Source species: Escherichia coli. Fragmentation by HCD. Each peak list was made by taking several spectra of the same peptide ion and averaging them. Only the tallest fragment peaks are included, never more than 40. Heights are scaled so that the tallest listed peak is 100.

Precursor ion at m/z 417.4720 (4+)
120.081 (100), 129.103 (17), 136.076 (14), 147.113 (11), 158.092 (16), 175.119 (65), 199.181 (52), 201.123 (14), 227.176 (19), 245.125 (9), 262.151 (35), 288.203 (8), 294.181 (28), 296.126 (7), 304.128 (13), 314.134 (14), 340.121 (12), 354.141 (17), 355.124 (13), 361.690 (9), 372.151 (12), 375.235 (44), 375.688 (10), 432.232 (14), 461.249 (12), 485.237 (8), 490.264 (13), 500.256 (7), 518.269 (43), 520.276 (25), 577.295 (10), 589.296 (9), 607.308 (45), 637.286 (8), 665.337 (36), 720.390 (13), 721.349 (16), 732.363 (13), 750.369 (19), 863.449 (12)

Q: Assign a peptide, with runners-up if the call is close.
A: GFHHGTLLLNSDLSR
Estimated probability: 99%
Alternative assignments: none in contention

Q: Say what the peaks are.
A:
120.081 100 imm F
129.103 17 ?
136.076 14 ?
147.113 11 ?
158.092 16 y(1)-NH3
175.119 65 y(1)
199.181 52 int. LL-CO
201.123 14 int. LS
227.176 19 int. LL
245.125 9 y(2)-NH3
262.151 35 y(2)
288.203 8 ?
294.181 28 ?
296.126 7 ?
304.128 13 ?
314.134 14 ?
340.121 12 ?
354.141 17 ?
355.124 13 ?
361.690 9 ?
372.151 12 ?
375.235 44 y(3)
375.688 10 b(7)^2
432.232 14 b(8)^2
461.249 12 ?
485.237 8 ?
490.264 13 y(4)
500.256 7 ?
518.269 43 ?
520.276 25 ?
577.295 10 y(5)
589.296 9 ?
607.308 45 ?
637.286 8 b(6)
665.337 36 ?
720.390 13 ?
721.349 16 ?
732.363 13 b(7)-H2O
750.369 19 b(7)
863.449 12 b(8)

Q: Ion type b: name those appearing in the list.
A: b6, b7 and b8.

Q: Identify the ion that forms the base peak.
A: The ion at m/z 120.081 is imm F, corresponding to the immonium ion of phenylalanine.